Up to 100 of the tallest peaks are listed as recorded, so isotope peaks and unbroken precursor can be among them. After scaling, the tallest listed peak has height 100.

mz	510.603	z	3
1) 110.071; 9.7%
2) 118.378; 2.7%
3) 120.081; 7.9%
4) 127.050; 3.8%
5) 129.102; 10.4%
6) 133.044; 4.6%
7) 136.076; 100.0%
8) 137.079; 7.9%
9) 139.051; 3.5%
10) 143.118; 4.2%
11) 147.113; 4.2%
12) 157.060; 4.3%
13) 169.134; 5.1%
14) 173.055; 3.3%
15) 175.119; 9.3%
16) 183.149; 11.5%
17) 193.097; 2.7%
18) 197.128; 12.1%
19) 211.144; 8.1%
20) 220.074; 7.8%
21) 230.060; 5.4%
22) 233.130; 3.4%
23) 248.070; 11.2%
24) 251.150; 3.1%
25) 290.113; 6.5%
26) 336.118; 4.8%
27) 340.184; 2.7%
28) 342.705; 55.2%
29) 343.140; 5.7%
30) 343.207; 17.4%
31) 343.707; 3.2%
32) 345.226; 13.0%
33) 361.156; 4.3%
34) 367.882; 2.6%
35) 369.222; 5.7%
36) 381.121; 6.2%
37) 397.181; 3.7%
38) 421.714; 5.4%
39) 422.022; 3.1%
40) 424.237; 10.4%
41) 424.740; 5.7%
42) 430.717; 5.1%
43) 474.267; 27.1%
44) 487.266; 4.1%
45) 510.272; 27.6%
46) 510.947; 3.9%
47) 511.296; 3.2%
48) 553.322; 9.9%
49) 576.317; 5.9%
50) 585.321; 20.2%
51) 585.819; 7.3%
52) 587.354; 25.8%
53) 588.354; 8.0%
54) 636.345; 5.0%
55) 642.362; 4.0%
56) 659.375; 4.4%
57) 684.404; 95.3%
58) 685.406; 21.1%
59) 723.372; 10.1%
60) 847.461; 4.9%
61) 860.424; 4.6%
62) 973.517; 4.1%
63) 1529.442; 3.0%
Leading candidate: C[Carbamidomethyl]SIPVLHSSAAM[Oxidation]LK 0.99
Mods: carbamidomethylation on C1 and oxidation on M12 | Formula: C65H112N18O20S2 | Calculated monoisotopic mass: 1528.7742 Da | Bonds covered: 7 of 13 | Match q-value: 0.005 | Protein: Bystin (BYSL, Q13895) | Taxon: Homo sapiens
Ion assignments: y11^2 (585.32); b2 (248.07); y1-H2O (129.10); y7 (723.37); y11-CH4SO^2 (553.32); imm H (110.07); a2 (220.07); y11^2+i (585.82); y11-H2O^2 (576.32); b3-H2O (343.14); y8-H2O^2 (421.71); b2-H2O (230.06); y8^2 (430.72); y6 (636.35); y8 (860.42); a1 (133.04); y7-CH4SO (659.38); b3 (361.16); y1 (147.11); y9^2 (487.27); y9 (973.52)

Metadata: Source species: Homo sapiens. The digest was prepared with trypsin. The instrument was Q Exactive, and the fragmentation method was HCD.